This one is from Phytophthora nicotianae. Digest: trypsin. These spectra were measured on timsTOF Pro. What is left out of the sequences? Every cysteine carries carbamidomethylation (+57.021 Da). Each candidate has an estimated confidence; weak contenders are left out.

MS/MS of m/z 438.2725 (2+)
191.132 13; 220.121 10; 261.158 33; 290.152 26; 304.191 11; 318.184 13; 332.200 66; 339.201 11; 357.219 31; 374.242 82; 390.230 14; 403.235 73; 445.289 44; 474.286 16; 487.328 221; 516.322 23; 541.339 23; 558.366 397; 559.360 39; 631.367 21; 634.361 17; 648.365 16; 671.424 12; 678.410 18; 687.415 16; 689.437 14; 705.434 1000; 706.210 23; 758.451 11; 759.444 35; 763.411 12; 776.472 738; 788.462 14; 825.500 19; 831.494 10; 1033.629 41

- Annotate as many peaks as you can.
  * 261.158 = y2 +NK
* 374.242 = y3 +L
* 487.328 = y4 +L
* 558.366 = y5 +A
* 705.434 = y6 +F
* 776.472 = y7 +A
* 318.184 = b3 +VAF
* 357.219 = y3-NH3
* 541.339 = y5-NH3
* 759.444 = y7-NH3
* 290.152 = int. AFA
* 332.200 = int. FAL
* 403.235 = int. AFAL

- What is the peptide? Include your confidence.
  VAFALLNK
Reliability: very high

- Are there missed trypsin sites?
  Missed sites: 0.

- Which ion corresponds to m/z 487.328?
  That's y4 at m/z 487.328, in other words the last 4 residues (LLNK), charge 1+.